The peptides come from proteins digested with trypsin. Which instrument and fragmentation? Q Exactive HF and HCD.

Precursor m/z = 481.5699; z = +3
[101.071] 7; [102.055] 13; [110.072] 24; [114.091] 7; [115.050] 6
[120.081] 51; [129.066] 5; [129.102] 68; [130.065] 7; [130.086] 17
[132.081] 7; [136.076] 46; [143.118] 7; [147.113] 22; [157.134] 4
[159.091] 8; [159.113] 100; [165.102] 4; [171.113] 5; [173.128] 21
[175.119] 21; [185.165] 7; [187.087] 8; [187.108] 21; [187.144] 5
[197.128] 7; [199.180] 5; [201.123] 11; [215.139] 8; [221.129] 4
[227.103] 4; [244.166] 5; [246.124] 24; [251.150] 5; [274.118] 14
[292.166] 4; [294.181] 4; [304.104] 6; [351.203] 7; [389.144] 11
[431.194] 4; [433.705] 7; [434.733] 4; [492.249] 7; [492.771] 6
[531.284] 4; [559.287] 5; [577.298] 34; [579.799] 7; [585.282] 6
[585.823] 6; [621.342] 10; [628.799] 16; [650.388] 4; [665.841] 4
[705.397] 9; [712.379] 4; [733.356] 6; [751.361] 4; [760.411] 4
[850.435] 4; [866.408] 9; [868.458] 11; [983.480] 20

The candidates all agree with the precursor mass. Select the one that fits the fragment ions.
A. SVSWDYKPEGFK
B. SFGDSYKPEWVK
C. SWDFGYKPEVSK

It's A: SVSWDYKPEGFK.

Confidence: 99%
Fragment matches:
- 102.055: Imm-E
- 120.081: Imm-F
- 129.102: y(1)-H2O
- 130.086: y(1)-NH3
- 136.076: Imm-Y
- 147.113: y(1)
- 159.091: Imm-W
- 159.113: a(2)
- 187.108: b(2)
- 227.103: PE internal
- 246.124: SW-CO internal
- 274.118: SW internal
- 292.166: YK internal
- 294.181: y(2)
- 351.203: y(3)
- 389.144: SWD internal
- 431.194: PEGF internal
- 433.705: b(7)++
- 434.733: y(7)++
- 492.249: y(8)++
- 559.287: y(5)-H2O
- 577.298: y(5)
- 585.282: y(9)++
- 628.799: y(10)++
- 705.397: y(6)
- 850.435: y(7)-H2O
- 866.408: b(7)
- 868.458: y(7)
- 983.480: y(8)